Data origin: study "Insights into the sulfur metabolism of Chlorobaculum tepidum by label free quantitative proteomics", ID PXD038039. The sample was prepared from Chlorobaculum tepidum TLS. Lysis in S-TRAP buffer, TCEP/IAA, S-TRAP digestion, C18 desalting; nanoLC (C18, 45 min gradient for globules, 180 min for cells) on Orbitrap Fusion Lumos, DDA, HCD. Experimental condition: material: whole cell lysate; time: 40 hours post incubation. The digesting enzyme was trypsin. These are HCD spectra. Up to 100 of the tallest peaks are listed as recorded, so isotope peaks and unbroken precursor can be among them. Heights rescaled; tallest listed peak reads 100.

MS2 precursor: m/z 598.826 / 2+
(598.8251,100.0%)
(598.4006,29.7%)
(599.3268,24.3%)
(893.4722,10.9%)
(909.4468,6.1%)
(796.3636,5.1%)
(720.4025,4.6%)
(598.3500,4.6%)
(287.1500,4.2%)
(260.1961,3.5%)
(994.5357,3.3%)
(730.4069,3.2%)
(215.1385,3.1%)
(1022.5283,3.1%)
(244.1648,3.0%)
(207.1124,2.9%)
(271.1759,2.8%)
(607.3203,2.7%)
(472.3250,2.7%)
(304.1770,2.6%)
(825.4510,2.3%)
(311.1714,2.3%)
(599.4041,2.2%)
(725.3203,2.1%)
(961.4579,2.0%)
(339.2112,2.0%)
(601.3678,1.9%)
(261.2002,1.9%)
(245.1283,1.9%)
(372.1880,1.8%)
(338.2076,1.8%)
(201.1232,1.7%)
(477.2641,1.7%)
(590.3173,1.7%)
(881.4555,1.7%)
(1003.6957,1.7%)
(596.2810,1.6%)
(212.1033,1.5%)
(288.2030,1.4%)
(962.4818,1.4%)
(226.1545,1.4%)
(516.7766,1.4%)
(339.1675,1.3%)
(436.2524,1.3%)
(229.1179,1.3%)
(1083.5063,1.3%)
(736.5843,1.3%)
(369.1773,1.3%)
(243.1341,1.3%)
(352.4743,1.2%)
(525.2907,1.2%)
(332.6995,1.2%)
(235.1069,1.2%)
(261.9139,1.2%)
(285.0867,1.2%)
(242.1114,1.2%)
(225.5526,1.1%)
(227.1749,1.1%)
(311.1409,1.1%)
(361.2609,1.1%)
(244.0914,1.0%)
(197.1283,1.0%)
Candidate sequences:
1. FRYEEAILR 99%
Chemical formula: C55H85N15O15
Explained intensity: 64%
Backbone bonds with an ion: 8 of 8
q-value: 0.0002
Protein match: Small ribosomal subunit protein bS6 (rpsF, Q8KAM1)
Protein positions: 82-90
Protein's organism: Chlorobaculum tepidum
Observed mass: 1195.637 Da
Residues whose order the peaks leave open: none
Identified fragments: 227.17 internal IL; 271.18 y2-17; 287.15 b2-17; 288.20 y2; 304.18 b2; 472.33 y4; 516.78 y8-17^2+; 525.29 y8^2+; 590.32 precursor-17^2+; 596.28 b4; 598.83 precursor^2+; 599.33 precursor^2+ isotope; 601.37 y5; 725.32 b5; 730.41 y6; 796.36 b6; 881.46 a7; 893.47 y7; 909.45 b7; 994.54 a8; 1022.53 b8